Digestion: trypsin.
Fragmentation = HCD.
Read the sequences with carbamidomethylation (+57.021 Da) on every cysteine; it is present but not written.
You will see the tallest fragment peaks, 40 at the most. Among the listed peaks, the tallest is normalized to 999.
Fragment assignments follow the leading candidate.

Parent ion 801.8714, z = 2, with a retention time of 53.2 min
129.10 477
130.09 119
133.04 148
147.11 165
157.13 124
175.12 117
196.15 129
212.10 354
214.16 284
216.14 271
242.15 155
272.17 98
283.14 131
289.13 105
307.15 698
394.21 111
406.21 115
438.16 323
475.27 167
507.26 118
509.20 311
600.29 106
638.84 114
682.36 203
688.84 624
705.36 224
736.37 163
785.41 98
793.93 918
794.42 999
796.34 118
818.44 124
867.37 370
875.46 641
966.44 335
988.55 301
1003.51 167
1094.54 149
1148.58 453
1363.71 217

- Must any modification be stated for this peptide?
  Yep: cyclisation to pyroglutamate on the N-terminus.

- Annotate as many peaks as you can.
  y1: 147.11
y2: 307.15
y3: 406.21
y4: 507.26
y6: 796.34
y7: 867.37
y8: 966.44
y9: 1094.54
y12^2+: 688.84
b4: 438.16
b5: 509.20
b7: 736.37
y1-H2O: 129.10
y1-NH3: 130.09
y2-H2O: 289.13
PNA internal: 283.14
imm C(cam): 133.04

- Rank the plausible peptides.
  [-17.0265]-QDPNAKVACETVCK
Estimated confidence: 99%

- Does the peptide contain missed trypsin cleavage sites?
  missed=1; after K6.

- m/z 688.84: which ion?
  Peak at m/z 688.84, assigned y12^2+: the last 12 residues (PNAKVACETVCK), charge 2+.

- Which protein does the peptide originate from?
  S-adenosylmethionine synthase isoform type-1 (MAT1A, Q00266), residues 48 to 61.